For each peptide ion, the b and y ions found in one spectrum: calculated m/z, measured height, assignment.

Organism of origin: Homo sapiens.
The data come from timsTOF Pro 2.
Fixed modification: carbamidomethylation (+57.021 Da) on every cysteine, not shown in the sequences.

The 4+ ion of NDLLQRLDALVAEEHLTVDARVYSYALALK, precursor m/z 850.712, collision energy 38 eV
627.86 / 999 y11++, 1073.56 / 999 b19++, 1075.07 / 733 y19++, 910.51 / 596 y16++, 785.44 / 511 y14++, 740.40 / 489 b6, 915.99 / 486 b16++, 1039.55 / 467 b9, 514.29 / 456 y9++, 1016.05 / 414 b18++,
484.76 / 406 b8++, 841.98 / 401 y15++, 343.16 / 381 b3, 626.36 / 354 b11++, 1039.55 / 329 y18++, 1152.64 / 324 b10, 230.08 / 321 b2, 859.45 / 305 b15++, 734.91 / 296 y13++, 928.51 / 291 y8,
661.88 / 288 b12++, 520.28 / 250 b9++, 260.20 / 247 y2, 576.82 / 244 b10++, 853.49 / 225 b7, 685.38 / 220 y12++, 1236.66 / 220 b22++, 966.51 / 214 b17++, 975.03 / 214 y17++, 790.92 / 198 b14++,
1580.83 / 198 b14, 1181.14 / 173 y21++, 1124.60 / 156 y20++, 1109.08 / 154 b20++, 968.52 / 151 b8, 1027.58 / 151 y9, 331.23 / 135 y3, 1251.71 / 123 b11, 1451.79 / 110 b13, 765.45 / 96 y7,
1322.74 / 91 b12, 1570.82 / 85 b28++, 726.40 / 66 b13++

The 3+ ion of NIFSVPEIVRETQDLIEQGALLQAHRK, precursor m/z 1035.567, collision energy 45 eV
625.85 / 999 y11++, 511.31 / 821 y4, 999.55 / 759 b9, 1155.65 / 684 b10, 1272.70 / 568 y22++, 738.94 / 540 y13++, 871.46 / 534 b15++, 1333.21 / 506 b24++, 1053.57 / 486 y18++, 1439.28 / 479 y25++,
752.45 / 472 y6, 440.27 / 465 y3, 993.60 / 452 y9, 900.48 / 445 b8, 936.57 / 376 y8, 1365.75 / 308 y24++, 639.37 / 226 y5

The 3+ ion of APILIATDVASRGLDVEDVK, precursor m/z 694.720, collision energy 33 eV
508.35 / 999 b5, 787.90 / 955 y15++, 844.45 / 887 y16++, 900.99 / 852 y17++, 957.53 / 740 y18++, 589.32 / 687 y5, 701.86 / 651 y13++, 644.35 / 611 y12++, 918.99 / 549 b18++, 1006.06 / 459 y19++,
704.35 / 437 y6, 395.27 / 424 b4, 752.39 / 379 y14++, 604.85 / 366 b12++, 282.18 / 352 b3, 490.25 / 352 y4, 1378.81 / 343 b14, 361.21 / 321 y3, 579.39 / 250 b6, 680.43 / 250 b7,
817.43 / 232 y7, 874.45 / 192 y8, 1188.62 / 161 y11, 795.46 / 120 b8, 894.53 / 45 b9

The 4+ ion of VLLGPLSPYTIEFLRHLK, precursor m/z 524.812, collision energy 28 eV
578.85 / 999 y9++, 660.38 / 959 y10++, 813.51 / 930 y6, 708.90 / 772 y11++, 593.40 / 752 b6, 383.27 / 613 b4, 1156.68 / 504 y9, 480.32 / 485 b5, 326.24 / 208 b3

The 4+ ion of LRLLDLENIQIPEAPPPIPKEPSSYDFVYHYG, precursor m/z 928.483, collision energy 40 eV
1195.57 / 999 y21++, 809.96 / 735 b14++, 1208.70 / 541 b10, 853.51 / 475 b7, 1082.52 / 471 y19++, 496.36 / 453 b4, 1012.08 / 440 b18++, 604.85 / 436 b10++, 661.40 / 400 b11++, 1047.00 / 387 y18++,
967.56 / 348 b8, 484.28 / 339 b8++, 724.47 / 334 b6, 611.39 / 308 b5, 785.36 / 260 y6, 1321.78 / 246 b11, 1080.64 / 216 b9, 1547.88 / 189 b13, 1688.76 / 185 y14, 1189.18 / 145 b21++,
540.82 / 48 b9++

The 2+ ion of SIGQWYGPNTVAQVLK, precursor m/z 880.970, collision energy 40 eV
359.27 / 999 y3, 969.57 / 919 y9, 260.20 / 879 y2, 1026.59 / 879 y10, 792.37 / 871 b7, 1189.66 / 799 y11, 572.28 / 767 b5, 386.20 / 759 b4, 1501.74 / 639 b14, 487.32 / 623 y4,
558.36 / 623 y5, 1402.68 / 591 b13, 889.42 / 567 b8, 1375.74 / 567 y12, 735.35 / 424 b6, 1203.58 / 344 b11, 1560.82 / 208 y14

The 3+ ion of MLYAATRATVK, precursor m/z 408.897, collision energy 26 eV
490.78 / 999 y9++, 409.25 / 976 y8++, 490.26 / 687 b9++, 347.23 / 636 y3, 817.49 / 556 y8, 574.37 / 551 y5, 547.32 / 534 y10++, 980.55 / 494 y9, 675.41 / 443 y6, 746.45 / 431 y7

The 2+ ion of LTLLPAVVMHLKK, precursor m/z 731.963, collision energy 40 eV
1022.62 / 999 y9, 328.22 / 498 b3, 755.46 / 466 y6, 441.31 / 438 b4, 215.14 / 371 b2, 925.57 / 328 y8, 854.53 / 312 y7, 656.39 / 245 y5, 1135.70 / 233 y10, 525.35 / 229 y4,
1188.72 / 194 b11, 1075.63 / 166 b10, 1248.79 / 47 y11

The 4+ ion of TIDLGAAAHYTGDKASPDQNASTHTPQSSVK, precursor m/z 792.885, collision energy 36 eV
692.84 / 999 y13++, 330.17 / 977 b3, 1228.58 / 825 y23++, 850.44 / 680 b9, 786.89 / 673 b16++, 645.36 / 608 y6, 984.51 / 579 y9, 746.40 / 449 y7, 883.46 / 442 y8, 877.92 / 434 y17++,
798.88 / 420 y15++, 443.25 / 348 b4